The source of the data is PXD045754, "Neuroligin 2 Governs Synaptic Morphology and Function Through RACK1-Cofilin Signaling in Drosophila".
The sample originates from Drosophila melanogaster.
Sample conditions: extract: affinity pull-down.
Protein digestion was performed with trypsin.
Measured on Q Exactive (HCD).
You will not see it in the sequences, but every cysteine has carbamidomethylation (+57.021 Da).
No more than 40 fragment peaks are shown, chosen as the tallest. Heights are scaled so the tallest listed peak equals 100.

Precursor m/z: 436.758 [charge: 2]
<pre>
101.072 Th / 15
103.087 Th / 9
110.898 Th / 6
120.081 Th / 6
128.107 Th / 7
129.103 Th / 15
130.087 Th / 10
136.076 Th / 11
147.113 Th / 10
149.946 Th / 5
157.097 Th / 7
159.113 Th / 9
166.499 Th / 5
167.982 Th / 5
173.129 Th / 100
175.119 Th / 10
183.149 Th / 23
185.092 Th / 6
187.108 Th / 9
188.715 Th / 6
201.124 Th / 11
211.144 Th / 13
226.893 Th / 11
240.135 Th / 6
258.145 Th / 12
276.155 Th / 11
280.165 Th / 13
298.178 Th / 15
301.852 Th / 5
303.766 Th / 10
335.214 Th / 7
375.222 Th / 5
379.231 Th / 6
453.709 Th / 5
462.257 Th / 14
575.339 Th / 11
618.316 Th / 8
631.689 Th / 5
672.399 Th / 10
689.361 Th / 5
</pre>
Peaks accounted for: {"147.113": "y(1) +K", "276.155": "y(2) +E", "375.222": "y(3) +V", "462.257": "y(4) +S", "575.339": "y(5) +L", "672.399": "y(6) +P", "201.124": "b(2) +TV", "298.178": "b(3) +P", "129.103": "y(1)-H2O", "130.087": "y(1)-NH3", "258.145": "y(2)-H2O", "280.165": "b(3)-H2O", "173.129": "a(2)", "159.113": "SV-CO internal", "183.149": "PL-CO internal", "187.108": "SV internal", "211.144": "PL internal"}
Leading candidate: TVPLSVEK
ID confidence: almost certain
Intensity explained: 64%; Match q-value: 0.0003; Protein match: Thioredoxin reductase 1, mitochondrial (Trxr1, P91938); Position in protein: 353-360; Precursor neutral mass: 871.501 Da; Residues the ladder does not order: T1-V2